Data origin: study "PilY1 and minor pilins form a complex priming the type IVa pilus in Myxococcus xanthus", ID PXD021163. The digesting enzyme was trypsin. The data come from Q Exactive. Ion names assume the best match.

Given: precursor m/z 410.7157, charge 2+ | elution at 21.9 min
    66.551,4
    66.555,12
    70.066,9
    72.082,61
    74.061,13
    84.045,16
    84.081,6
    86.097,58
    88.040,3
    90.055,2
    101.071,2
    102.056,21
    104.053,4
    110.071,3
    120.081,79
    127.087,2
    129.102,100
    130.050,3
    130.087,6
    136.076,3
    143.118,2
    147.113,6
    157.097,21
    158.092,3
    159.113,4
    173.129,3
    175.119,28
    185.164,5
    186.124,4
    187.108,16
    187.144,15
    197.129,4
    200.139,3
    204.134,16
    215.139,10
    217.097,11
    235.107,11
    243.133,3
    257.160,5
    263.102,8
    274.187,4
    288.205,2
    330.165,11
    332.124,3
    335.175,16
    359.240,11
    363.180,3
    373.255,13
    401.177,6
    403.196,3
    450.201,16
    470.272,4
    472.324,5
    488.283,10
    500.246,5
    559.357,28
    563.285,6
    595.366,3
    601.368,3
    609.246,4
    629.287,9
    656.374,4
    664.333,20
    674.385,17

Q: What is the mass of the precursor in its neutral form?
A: 819.417 Da, calculated as (m/z − 1.00728) × 2.

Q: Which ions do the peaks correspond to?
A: y1+ = 147.113; y2+ = 204.134; y3+ = 335.175; y4+ = 450.201; y5+ = 563.285; y6+ = 664.333; b2+ = 157.097; y1-NH3+ = 130.087; y2-H2O+ = 186.124; y2-NH3+ = 187.108; a2+ = 129.102; int(TL-CO) = 187.144; int(TL-H2O) = 197.129; int(TL) = 215.139; int(TLD) = 330.165; V immonium = 72.082; T immonium = 74.061; K-NH3 immonium = 84.081; L/I immonium = 86.097; D immonium = 88.040; M immonium = 104.053

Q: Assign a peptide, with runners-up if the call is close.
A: GVTLDMGK
Probability: 0.99
Another precursor seems to contribute: FDSVVVR (2+, m/z 411.23): y1+ = 175.119; b2+ = 263.102; y2+ = 274.187; y3+ = 373.255; y4+ = 472.324; y5+ = 559.357; y6+ = 674.385